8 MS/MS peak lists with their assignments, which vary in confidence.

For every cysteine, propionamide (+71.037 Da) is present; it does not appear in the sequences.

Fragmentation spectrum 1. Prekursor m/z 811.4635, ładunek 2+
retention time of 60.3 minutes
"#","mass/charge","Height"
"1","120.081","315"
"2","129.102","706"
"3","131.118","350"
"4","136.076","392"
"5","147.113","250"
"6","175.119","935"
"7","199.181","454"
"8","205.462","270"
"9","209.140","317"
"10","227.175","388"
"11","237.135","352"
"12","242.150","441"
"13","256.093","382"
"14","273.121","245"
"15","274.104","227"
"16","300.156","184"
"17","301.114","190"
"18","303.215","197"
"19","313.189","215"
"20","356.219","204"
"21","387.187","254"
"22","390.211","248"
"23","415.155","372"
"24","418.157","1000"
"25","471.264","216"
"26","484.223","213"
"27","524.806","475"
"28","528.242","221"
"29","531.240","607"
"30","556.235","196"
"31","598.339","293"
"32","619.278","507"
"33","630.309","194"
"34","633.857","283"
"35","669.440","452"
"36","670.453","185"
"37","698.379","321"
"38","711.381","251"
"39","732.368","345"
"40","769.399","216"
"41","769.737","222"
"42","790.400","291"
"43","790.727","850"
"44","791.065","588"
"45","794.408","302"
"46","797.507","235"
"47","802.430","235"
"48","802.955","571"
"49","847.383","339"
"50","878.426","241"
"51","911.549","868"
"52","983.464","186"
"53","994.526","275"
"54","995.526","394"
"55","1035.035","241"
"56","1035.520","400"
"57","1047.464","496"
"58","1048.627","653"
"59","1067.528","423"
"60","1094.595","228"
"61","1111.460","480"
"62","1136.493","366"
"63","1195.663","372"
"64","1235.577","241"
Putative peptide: LLEAFHNQGPVIKR
Confidence: 99%
Competing matches: none found
Interpreted peaks: 120.08 -> immonium F, 175.12 -> y1, 199.18 -> a2, 227.18 -> b2, 303.22 -> y2, 356.22 -> b3, 524.81 -> y9 2+, 598.34 -> y10 2+, 633.86 -> y11 2+, 669.44 -> y6, 698.38 -> y12 2+, 711.38 -> b6, 797.51 -> y7, 802.96 -> p-NH3 2+, 911.55 -> y8, 1195.66 -> y10

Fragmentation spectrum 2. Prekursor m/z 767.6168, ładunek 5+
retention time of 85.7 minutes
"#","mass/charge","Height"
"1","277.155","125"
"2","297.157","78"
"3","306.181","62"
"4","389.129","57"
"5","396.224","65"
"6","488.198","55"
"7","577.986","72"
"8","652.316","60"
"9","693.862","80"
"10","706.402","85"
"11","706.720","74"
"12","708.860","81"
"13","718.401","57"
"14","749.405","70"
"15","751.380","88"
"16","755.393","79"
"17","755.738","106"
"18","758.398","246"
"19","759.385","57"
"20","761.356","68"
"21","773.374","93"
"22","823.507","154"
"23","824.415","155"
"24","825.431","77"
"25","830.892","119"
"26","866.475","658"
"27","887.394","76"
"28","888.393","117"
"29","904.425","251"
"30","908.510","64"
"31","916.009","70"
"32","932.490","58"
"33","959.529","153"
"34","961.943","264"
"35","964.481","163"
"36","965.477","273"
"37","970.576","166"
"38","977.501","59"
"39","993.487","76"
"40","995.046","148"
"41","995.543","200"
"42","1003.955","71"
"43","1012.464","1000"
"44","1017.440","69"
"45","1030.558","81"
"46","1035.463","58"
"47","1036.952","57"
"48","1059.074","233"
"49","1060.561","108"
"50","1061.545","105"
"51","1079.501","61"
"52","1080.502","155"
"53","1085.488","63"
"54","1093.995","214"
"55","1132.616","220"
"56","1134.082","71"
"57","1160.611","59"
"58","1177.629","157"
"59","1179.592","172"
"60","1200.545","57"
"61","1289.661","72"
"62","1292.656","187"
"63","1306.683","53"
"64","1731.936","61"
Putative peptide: KIPAGAVSVFLGDTDVFGAASVPSLKEPQKPEQPTPR
Confidence: 90%
Competing matches: none found
Interpreted peaks: 297.16 -> internal PAGA, 389.13 -> internal GDTD, 396.22 -> internal PAGAV, 577.99 -> y15 3+, 755.39 -> y21 3+, 823.51 -> b9, 824.42 -> y7, 866.48 -> y15 2+, 916.01 -> y16 2+, 959.53 -> y17 2+, 970.58 -> b10, 995.05 -> y18 2+, 995.54 -> y18 2+ isotope, 1030.56 -> y19 2+, 1059.07 -> y20 2+, 1132.62 -> y21 2+, 1160.61 -> y10-NH3, 1177.63 -> y10, 1289.66 -> y11-NH3, 1306.68 -> y11, 1731.94 -> y15

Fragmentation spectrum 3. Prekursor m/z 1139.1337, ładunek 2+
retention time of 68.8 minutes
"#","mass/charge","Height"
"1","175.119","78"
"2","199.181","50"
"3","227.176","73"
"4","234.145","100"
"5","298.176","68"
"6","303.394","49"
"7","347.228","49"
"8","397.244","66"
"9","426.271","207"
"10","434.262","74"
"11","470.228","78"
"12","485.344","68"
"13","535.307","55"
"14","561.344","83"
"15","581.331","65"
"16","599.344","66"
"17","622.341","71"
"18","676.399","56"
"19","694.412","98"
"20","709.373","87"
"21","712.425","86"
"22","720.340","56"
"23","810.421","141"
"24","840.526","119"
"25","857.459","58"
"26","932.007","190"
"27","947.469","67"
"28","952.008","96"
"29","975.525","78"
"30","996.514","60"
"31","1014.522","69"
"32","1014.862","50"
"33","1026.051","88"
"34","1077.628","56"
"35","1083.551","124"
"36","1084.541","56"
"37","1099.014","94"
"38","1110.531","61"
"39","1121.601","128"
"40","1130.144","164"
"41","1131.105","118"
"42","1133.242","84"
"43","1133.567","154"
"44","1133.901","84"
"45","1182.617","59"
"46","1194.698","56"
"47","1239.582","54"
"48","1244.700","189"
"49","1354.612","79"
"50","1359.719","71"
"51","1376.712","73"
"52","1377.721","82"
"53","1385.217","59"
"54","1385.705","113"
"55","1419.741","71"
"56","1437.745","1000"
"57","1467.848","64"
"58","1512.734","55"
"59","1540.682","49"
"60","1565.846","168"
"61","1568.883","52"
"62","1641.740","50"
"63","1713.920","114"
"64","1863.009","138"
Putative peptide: LLTSPSLKPSAVSSVTSSTSLSK
Confidence: 99%
Competing matches: none found
Interpreted peaks: 199.18 -> a2, 227.18 -> b2, 234.15 -> y2, 298.18 -> internal PSL, 347.23 -> y3, 397.24 -> b4-H2O, 426.27 -> internal PSLK, 434.26 -> y4, 535.31 -> y5, 581.33 -> b6-H2O, 599.34 -> b6, 622.34 -> y6, 694.41 -> b7-H2O, 709.37 -> y7, 712.43 -> b7, 810.42 -> y8, 840.53 -> b8, 932.01 -> y19 2+, 975.53 -> y20 2+, 996.51 -> y10, 1026.05 -> y21 2+, 1077.63 -> b11-H2O, 1083.55 -> y11, 1130.14 -> p-H2O 2+, 1182.62 -> y12, 1194.70 -> b12, 1419.74 -> y15-H2O, 1437.75 -> y15, 1467.85 -> b15, 1565.85 -> y16, 1568.88 -> b16, 1863.01 -> y19

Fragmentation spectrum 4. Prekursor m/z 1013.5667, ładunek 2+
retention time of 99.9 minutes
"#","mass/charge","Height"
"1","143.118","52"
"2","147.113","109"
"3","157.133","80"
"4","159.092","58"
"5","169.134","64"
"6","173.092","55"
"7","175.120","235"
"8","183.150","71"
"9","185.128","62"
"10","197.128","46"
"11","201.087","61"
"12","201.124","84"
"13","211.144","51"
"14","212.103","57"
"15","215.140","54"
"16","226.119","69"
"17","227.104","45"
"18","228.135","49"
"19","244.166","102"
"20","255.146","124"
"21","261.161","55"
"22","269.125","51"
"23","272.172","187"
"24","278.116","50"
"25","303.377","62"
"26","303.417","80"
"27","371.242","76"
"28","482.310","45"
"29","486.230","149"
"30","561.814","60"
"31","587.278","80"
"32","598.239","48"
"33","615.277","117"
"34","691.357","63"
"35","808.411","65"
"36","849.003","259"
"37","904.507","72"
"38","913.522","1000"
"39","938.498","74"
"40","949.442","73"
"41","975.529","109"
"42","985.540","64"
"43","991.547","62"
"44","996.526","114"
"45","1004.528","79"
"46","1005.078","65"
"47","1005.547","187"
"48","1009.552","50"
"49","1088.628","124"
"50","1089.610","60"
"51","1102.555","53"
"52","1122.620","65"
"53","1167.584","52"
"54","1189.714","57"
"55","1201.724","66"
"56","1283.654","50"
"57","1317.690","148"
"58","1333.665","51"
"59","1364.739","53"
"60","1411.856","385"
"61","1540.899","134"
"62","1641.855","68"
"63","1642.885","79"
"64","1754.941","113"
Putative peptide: AEEREPLIIAMQIFLPR
Confidence: 99%
Competing matches: none found
Interpreted peaks: 157.13 -> internal IA-CO, 173.09 -> a2, 175.12 -> y1, 183.15 -> internal PL-CO, 185.13 -> internal IA, 201.09 -> b2, 211.14 -> internal PL, 227.10 -> internal EP, 255.15 -> y2-NH3, 261.16 -> internal IF, 272.17 -> y2, 486.23 -> b4, 561.81 -> b10 2+, 587.28 -> a5, 598.24 -> b5-NH3, 615.28 -> b5, 691.36 -> b12 2+, 849.00 -> y14 2+, 904.51 -> y7, 913.52 -> y15 2+, 938.50 -> b8, 975.53 -> y8, 1088.63 -> y9, 1122.62 -> b10, 1201.72 -> y10, 1411.86 -> y12, 1540.90 -> y13, 1641.86 -> b14, 1754.94 -> b15

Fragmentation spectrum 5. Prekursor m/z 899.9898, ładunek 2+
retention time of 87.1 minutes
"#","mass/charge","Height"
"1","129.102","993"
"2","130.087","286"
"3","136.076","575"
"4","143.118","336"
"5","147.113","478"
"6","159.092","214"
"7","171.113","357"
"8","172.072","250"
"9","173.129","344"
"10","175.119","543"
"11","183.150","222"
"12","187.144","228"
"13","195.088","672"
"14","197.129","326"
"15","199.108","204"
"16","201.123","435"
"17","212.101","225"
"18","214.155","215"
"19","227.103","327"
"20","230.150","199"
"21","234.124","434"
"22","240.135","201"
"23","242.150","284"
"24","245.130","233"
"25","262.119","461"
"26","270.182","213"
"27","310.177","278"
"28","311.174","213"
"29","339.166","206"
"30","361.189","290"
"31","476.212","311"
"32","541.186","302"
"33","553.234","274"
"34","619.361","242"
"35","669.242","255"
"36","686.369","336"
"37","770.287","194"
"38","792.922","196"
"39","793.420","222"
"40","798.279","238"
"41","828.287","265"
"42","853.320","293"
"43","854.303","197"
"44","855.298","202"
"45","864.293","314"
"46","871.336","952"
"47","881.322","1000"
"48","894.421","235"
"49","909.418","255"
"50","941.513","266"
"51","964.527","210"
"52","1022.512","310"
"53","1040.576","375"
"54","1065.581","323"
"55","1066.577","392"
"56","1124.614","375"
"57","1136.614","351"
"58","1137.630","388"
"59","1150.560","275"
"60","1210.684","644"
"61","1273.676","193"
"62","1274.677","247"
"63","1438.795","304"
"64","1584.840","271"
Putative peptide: NFVDIGIVTSIEINHK
Confidence: 90%
Competing matches: none found
Interpreted peaks: 129.10 -> y1-H2O, 130.09 -> y1-NH3, 147.11 -> y1, 234.12 -> a2, 262.12 -> b2, 361.19 -> b3, 476.21 -> b4, 941.51 -> y8, 1040.58 -> y9, 1210.68 -> y11, 1438.80 -> y13

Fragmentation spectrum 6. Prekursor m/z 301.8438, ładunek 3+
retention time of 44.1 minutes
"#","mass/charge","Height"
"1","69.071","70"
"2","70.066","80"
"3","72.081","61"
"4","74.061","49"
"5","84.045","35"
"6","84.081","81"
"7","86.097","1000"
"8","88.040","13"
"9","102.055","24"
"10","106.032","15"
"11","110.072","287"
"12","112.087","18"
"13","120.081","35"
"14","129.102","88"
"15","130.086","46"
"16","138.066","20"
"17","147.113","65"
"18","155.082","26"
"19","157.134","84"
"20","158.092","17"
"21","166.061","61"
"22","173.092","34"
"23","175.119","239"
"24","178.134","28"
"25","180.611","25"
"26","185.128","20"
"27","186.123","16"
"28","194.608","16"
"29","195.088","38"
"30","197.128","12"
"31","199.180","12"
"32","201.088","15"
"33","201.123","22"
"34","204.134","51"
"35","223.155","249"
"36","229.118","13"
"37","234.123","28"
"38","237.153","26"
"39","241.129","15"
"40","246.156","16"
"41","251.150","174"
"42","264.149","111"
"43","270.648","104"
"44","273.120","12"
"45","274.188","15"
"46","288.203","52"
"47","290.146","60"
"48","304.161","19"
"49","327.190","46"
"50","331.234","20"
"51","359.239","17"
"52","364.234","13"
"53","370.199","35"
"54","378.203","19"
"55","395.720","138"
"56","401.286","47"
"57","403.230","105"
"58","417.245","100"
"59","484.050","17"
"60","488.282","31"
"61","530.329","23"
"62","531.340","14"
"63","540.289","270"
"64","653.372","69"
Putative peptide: IHIHIDR
Confidence: 99%
Competing matches: none found
Interpreted peaks: 86.10 -> immonium L/I, 88.04 -> immonium D, 110.07 -> immonium H, 112.09 -> immonium R-NH3, 158.09 -> y1-NH3, 175.12 -> y1, 201.12 -> internal ID-CO, 223.16 -> a2, 229.12 -> internal ID, 251.15 -> b2, 264.15 -> y6 3+, 270.65 -> y4 2+, 273.12 -> y2-NH3, 290.15 -> y2, 327.19 -> y5 2+, 364.23 -> b3, 395.72 -> y6 2+, 403.23 -> y3, 540.29 -> y4, 653.37 -> y5

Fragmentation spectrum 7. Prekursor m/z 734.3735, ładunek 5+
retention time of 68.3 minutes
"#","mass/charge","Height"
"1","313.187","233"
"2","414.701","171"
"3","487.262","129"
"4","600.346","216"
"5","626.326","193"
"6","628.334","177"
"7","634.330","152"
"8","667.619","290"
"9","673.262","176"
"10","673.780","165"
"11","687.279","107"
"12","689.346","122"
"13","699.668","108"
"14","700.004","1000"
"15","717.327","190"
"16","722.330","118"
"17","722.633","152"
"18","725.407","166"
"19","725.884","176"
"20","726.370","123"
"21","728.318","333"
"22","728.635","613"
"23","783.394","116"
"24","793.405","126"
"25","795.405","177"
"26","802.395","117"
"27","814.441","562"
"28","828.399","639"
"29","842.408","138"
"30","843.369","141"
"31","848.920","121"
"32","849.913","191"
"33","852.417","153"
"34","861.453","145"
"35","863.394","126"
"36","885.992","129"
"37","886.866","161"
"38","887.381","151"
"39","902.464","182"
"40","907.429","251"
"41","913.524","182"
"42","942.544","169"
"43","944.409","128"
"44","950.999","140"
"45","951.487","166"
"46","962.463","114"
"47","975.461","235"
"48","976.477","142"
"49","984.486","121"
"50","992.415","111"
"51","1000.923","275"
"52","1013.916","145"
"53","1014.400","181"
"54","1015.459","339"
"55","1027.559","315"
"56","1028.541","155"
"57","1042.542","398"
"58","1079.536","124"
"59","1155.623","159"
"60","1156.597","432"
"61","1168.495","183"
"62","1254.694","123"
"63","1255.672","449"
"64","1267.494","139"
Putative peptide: LPSNSLGFTATHNTSPAAPPTEVTICQSSEVSKPK
Confidence: 60%
Competing matches: none found
Interpreted peaks: 634.33 -> y17 3+, 689.35 -> y12 2+, 848.92 -> b17 2+, 861.45 -> y8, 902.46 -> y16 2+, 951.00 -> y17 2+, 951.49 -> y27 3+

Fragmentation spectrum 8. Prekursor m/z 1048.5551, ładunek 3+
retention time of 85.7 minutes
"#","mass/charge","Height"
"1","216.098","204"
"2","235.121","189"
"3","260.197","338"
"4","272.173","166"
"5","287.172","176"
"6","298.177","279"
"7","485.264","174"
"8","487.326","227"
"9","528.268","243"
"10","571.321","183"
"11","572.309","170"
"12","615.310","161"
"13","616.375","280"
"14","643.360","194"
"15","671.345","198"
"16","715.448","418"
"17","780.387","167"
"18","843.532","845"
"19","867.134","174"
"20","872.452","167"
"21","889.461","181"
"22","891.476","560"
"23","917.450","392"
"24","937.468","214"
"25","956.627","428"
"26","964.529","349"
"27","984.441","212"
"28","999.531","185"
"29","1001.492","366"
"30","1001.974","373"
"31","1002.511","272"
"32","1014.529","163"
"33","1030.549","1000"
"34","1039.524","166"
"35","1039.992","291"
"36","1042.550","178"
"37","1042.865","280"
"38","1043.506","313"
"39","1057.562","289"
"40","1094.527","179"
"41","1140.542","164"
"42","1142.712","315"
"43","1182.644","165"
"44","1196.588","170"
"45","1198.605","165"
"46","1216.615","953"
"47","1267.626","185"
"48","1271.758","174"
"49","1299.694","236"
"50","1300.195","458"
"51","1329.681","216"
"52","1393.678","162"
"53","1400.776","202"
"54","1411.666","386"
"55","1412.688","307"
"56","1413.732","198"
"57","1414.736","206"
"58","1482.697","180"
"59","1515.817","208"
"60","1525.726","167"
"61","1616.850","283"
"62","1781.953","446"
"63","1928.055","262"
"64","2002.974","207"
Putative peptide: TTITEPHHIWPTLTDEEWIKVEVQLK
Confidence: 99%
Competing matches: none found
Interpreted peaks: 235.12 -> internal PH, 260.20 -> y2, 298.18 -> b3-H2O, 485.26 -> internal PHHI, 487.33 -> y4, 528.27 -> b5-H2O, 616.38 -> y5, 671.35 -> internal PHHIW, 715.45 -> y6, 780.39 -> b7, 843.53 -> y7, 872.45 -> b15 2+, 889.46 -> a8, 917.45 -> b8, 956.63 -> y8, 964.53 -> y16 2+, 1001.49 -> b17 2+, 1030.55 -> b9, 1042.55 -> p-H2O 3+, 1042.87 -> p-NH3 3+, 1057.56 -> y17 2+, 1094.53 -> b18 2+, 1142.71 -> y9, 1182.64 -> y19 2+, 1198.61 -> b10-H2O, 1216.62 -> b10, 1271.76 -> y10, 1299.69 -> y21 2+, 1300.20 -> y21 2+ isotope, 1400.78 -> y11, 1414.74 -> b12, 1515.82 -> y12, 1616.85 -> y13, 1928.06 -> y16

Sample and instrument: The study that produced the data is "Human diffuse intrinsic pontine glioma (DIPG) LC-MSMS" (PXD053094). Source species: Homo sapiens. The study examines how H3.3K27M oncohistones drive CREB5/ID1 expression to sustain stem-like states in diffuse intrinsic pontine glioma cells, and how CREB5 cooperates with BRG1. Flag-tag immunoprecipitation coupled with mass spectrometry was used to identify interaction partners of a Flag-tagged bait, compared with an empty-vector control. Whole-cell lysates of DIPG cells immunoprecipitated with anti-Flag affinity gel, eluates run on SDS-PAGE, Coomassie-stained bands excised, in-gel digested and analysed by LC-MS/MS on a Q Exactive HF; database search against human UniProt at 1% FDR. Enzymatic digestion was performed using trypsin. Fragmentation by HCD; spectra measured on Q Exactive HF.